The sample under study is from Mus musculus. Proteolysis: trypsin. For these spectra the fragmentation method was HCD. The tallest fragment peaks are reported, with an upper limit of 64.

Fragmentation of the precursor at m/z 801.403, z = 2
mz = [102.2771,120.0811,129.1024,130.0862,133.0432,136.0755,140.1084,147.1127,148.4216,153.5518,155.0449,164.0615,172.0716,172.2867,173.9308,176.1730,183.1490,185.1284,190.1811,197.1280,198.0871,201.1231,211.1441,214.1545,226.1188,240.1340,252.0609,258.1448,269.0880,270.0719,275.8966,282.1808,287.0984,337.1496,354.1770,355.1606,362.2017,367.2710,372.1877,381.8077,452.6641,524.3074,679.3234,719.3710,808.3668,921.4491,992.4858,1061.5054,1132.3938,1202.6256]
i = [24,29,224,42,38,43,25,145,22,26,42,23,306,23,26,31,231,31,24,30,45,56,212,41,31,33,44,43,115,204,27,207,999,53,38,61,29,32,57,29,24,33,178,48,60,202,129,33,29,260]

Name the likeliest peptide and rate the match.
{"GNDIPLALESTNTEK": 0.99}

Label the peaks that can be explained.
129.1024  y1-H2O
130.0862  y1-NH3
147.1127  y1
155.0449  b2-NH3
172.0716  b2
183.1490  int(IP-CO)
185.1284  int(LA)
211.1441  int(IP)
258.1448  y2-H2O
269.0880  b3-H2O
270.0719  b3-NH3
282.1808  int(PLA)
287.0984  b3
524.3074  int(PLALE)
679.3234  y6
808.3668  y7
921.4491  y8
992.4858  y9
1202.6256  y11

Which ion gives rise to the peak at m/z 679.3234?
At m/z 679.3234 the ion is y6, which denotes the last 6 residues (STNTEK), charge 1+.

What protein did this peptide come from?
E3 ubiquitin-protein ligase HUWE1 (Huwe1, Q7TMY8), residues 1719 to 1733.

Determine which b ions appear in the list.
b2 and b3.

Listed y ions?
y1, y6, y7, y8, y9 and y11.